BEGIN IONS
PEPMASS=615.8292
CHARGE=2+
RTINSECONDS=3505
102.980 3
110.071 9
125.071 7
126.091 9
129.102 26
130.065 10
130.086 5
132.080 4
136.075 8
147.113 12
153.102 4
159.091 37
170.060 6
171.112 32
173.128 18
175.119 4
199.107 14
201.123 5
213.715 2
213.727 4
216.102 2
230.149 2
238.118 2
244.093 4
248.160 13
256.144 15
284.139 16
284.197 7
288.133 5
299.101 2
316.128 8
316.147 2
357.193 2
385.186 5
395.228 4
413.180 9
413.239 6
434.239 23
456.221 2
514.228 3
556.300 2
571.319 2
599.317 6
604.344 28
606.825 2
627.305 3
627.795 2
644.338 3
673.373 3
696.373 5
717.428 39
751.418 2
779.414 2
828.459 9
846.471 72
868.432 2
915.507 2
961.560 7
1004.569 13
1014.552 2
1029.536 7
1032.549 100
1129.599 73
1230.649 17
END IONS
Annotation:
mz,ion
147.113,y1+ +K
248.160,y2+ +T
434.239,y3+ +W
604.344,y4+ +K(+42.01)
717.428,y5+ +L
846.471,y6+ +E
1032.549,y7+ +W
1129.599,y8+ +P
199.107,b2+ +TP
385.186,b3+ +W
514.228,b4+ +E
129.102,y1-H2O+
130.086,y1-NH3+
230.149,y2-H2O+
828.459,y6-H2O+
556.300,y8-H2O++
779.414,b6-H2O+
171.112,a2+
357.193,a3+
606.825,parent-H2O++
1230.649,parent+
256.144,internal PW-CO
284.139,internal PW
284.197,internal LK(+42.01)
288.133,internal WT
316.128,internal WE
395.228,internal ELK(+42.01)-H2O
413.180,internal PWE
413.239,internal ELK(+42.01)
571.319,internal LK(+42.01)WT
599.317,internal WELK(+42.01)
696.373,internal PWELK(+42.01)
126.091,immonium K(ac)-NH3
159.091,immonium W
Candidate peptides:
- TPWELK(+42.01)WTK, 0.99
Modifications: acetylation on K6
Formula: C60H87N13O15
Monoisotopic mass: 1229.6445 Da
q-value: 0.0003
Residues the ladder does not order: none

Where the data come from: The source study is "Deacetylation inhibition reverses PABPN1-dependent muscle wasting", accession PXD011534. The material is from Mus musculus. Sample conditions: genotype: PABPN1 knockdown (shRNA); extract: acetyl-lysine peptide enrichment. The sample was digested using trypsin. Instrument for these spectra: Q Exactive.